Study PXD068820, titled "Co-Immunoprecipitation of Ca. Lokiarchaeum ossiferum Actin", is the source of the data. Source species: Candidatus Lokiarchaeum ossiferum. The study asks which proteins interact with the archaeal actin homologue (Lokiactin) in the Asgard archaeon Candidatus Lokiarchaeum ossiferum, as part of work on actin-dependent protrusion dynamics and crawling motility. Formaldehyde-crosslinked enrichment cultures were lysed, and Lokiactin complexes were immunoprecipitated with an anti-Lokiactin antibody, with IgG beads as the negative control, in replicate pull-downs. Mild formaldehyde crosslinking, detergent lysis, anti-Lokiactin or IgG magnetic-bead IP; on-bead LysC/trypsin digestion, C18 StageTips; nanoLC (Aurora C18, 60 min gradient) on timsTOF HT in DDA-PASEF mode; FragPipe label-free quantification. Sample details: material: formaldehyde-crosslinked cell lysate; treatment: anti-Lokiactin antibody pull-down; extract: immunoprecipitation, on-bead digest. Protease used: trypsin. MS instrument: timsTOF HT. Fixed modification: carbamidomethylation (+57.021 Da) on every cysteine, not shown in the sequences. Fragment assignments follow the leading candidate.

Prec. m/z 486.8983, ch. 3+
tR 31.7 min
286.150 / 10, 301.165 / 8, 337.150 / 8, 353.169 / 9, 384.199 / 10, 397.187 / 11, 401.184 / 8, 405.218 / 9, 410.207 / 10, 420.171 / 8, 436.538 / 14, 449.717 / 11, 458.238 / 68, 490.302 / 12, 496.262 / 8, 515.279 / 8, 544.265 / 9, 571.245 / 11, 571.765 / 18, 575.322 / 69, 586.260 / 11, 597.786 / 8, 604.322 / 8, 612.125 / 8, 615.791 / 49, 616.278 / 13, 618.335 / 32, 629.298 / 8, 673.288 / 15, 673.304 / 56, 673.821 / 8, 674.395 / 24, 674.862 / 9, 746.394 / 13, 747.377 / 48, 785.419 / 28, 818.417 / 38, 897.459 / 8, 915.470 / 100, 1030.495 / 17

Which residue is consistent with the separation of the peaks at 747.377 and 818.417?
A gap of 71.040 fits alanine (A), residue mass 71.037.

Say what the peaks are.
{"y4": 618.335, "y5 +E": 747.377, "y6 +A": 818.417, "y7 +P": 915.470, "y7^2+": 458.238, "y8 +D": 1030.495, "y10^2+ +AE": 615.791, "y11^2+ +D": 673.304, "y7-H2O": 897.459, "y9-NH3^2+": 571.765}

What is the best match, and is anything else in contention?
{"LDAEDPAEEWRK": "99%"}

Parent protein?
Aminopeptidase (NEF87_000897, A0ABY6HM77), residues 168 to 179.

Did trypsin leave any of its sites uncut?
Missed after R11; count 1.

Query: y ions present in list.
y4, y5, y6, y7, y8, y10 and y11.